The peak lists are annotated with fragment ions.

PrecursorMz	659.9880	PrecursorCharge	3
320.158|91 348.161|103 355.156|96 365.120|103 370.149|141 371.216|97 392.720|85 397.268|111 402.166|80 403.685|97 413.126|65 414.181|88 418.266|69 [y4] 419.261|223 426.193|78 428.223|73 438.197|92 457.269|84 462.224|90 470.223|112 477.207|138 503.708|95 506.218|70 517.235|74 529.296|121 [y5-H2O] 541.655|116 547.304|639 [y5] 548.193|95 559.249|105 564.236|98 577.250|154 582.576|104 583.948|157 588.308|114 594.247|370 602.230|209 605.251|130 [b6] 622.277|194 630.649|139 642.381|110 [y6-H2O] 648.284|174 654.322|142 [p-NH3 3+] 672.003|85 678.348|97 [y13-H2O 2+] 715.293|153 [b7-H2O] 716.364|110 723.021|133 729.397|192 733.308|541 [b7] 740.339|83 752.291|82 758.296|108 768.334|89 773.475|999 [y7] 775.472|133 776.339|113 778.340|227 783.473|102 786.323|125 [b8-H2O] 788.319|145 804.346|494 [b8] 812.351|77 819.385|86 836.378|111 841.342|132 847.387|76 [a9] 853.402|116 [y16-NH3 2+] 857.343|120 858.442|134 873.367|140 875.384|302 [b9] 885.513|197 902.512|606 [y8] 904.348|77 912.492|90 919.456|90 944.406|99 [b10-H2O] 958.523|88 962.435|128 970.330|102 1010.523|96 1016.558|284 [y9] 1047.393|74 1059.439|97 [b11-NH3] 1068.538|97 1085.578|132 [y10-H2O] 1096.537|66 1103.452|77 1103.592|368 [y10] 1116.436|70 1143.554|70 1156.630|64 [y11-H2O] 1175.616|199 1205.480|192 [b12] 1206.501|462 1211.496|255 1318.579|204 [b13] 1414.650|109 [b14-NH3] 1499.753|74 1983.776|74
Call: APSYADQAASNELLETGIK 0.99
PTMs: none
Monoisotopic mass: 1976.9691 Da
Explained intensity: 41%
Cleavages seen: 10 of 18
Neutral mass: 1976.942 Da
Residues the ladder does not order: A1-D6, T16-K19

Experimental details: Protease: trypsin. The instrument in this experiment was timsTOF Pro.